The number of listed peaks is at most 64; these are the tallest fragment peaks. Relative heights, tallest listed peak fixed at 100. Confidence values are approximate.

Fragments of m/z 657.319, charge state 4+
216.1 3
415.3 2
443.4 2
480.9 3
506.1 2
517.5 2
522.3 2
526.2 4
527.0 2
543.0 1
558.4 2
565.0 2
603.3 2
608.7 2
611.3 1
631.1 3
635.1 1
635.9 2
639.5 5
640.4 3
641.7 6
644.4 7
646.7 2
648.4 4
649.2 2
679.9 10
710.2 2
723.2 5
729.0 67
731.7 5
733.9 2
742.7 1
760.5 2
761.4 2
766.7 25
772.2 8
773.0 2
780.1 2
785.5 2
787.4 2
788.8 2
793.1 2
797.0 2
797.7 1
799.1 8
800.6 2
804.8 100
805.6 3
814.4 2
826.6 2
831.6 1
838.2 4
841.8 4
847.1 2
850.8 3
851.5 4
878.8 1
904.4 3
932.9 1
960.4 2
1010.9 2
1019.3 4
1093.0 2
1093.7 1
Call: SQNIFTEDVANKLDEHNIYYGR (high)
PTMs: none | Molecular formula: C115H172N32O39 | Calculated mass: 2625.2459 Da | Matched intensity: 60% | Bonds covered: 8 of 21 | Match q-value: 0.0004 | Taxon: Staphylococcus aureus | Measured neutral mass: 2625.247 Da
Fragment annotation:
216.1 3 b2
415.3 2 none
443.4 2 none
480.9 3 none
506.1 2 none
517.5 2 none
522.3 2 none
526.2 4 none
527.0 2 none
543.0 1 none
558.4 2 y4
565.0 2 none
603.3 2 none
608.7 2 none
611.3 1 none
631.1 3 none
635.1 1 none
635.9 2 none
639.5 5 none
640.4 3 none
641.7 6 none
644.4 7 none
646.7 2 none
648.4 4 none
649.2 2 none
679.9 10 y17+++
710.2 2 none
723.2 5 none
729.0 67 y18+++
731.7 5 none
733.9 2 none
742.7 1 none
760.5 2 none
761.4 2 y12++
766.7 25 y19+++
772.2 8 none
773.0 2 none
780.1 2 none
785.5 2 y6
787.4 2 none
788.8 2 none
793.1 2 none
797.0 2 y13++
797.7 1 none
799.1 8 none
800.6 2 none
804.8 100 y20+++
805.6 3 none
814.4 2 none
826.6 2 none
831.6 1 none
838.2 4 none
841.8 4 none
847.1 2 none
850.8 3 none
851.5 4 none
878.8 1 none
904.4 3 none
932.9 1 none
960.4 2 none
1010.9 2 none
1019.3 4 y17++
1093.0 2 none
1093.7 1 none

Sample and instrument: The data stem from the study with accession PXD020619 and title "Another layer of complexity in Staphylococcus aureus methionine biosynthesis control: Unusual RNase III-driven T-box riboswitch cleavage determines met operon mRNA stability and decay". The analysed material came from Staphylococcus aureus subsp. aureus str. Newman. Digestion protease: trypsin. Fragmented using CID. Expect fragment mass errors of up to 0.5 m/z.